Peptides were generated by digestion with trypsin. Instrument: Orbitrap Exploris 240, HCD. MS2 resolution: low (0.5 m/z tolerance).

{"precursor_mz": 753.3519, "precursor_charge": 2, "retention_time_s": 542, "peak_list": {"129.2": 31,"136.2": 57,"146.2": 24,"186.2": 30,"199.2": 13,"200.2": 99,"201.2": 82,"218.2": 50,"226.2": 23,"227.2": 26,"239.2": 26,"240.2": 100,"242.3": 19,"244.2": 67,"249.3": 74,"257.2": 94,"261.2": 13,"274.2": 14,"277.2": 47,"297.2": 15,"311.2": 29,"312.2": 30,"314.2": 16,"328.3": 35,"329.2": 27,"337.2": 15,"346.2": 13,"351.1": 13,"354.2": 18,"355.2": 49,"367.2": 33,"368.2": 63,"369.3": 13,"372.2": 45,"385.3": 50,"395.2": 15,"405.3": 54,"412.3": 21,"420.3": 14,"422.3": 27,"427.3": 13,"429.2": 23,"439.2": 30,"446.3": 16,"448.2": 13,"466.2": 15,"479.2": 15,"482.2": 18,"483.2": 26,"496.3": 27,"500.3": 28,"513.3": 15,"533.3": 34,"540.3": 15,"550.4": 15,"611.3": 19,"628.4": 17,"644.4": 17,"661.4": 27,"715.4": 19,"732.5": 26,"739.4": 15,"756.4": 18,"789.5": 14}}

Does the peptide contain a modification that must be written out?
No.

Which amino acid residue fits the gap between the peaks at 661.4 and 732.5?
Here the gap is 71.1, a match for alanine (A) with its residue mass of 71.0.

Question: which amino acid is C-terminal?
A, that is, alanine.

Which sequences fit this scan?
#1 YLQQQAGQQDQQA (confidence 99%)

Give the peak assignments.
{"200.2": "y(2)-H2O", "218.2": "y(2)", "249.3": "a(2)", "277.2": "b(2)", "328.3": "y(3)-H2O", "346.2": "y(3)", "405.3": "b(3)", "533.3": "b(4)", "644.4": "b(5)-NH3", "661.4": "b(5)", "715.4": "b(6)-NH3", "732.5": "b(6)", "756.4": "y(7)-H2O", "789.5": "b(7)"}

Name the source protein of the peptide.
Hexamerin 110 (Hex110, A0A7M6UMR7), residues 256 to 268.